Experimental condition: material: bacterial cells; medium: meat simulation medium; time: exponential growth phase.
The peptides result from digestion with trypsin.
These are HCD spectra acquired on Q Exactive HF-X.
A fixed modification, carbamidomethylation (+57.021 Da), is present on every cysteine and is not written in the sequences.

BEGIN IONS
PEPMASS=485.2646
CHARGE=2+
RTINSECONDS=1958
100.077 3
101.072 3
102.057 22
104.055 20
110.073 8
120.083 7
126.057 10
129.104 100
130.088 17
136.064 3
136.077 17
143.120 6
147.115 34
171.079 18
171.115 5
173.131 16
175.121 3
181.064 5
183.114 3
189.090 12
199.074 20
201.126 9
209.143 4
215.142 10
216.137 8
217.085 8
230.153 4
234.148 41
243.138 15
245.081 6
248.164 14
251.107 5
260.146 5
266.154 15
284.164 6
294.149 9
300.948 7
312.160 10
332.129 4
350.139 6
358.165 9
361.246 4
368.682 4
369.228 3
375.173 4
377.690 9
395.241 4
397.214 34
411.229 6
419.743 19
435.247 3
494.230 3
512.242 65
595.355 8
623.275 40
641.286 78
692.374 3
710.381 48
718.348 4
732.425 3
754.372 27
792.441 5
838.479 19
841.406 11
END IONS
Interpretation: MKDSFITK
Assignment confidence: 0.99
Modified residues: none
Elemental formula: C43H72N10O13S
Monoisotopic mass: 968.5001 Da
Precursor error: +15.0 ppm
Intensity explained: 35%
Bond coverage: 6 of 7
From protein: TetR/AcrR family transcriptional regulator (RAK27_11640, A0AAW9K0B7)
Residues: 1-8
Organism: Carnobacterium maltaromaticum
Stretches of unproven order: S4-F5
Peak labels:
147.115: y1 +K
248.164: y2 +T
361.246: y3 +I
595.355: y5 +SF
710.381: y6 +D
838.479: y7 +K
419.743: y7++
260.146: b2 +MK
375.173: b3 +D
129.104: y1-H2O
130.088: y1-NH3
230.153: y2-H2O
692.374: y6-H2O
411.229: y7-NH3++
332.129: internal DSF-H2O
350.139: internal DSF
104.055: imm M
120.083: imm F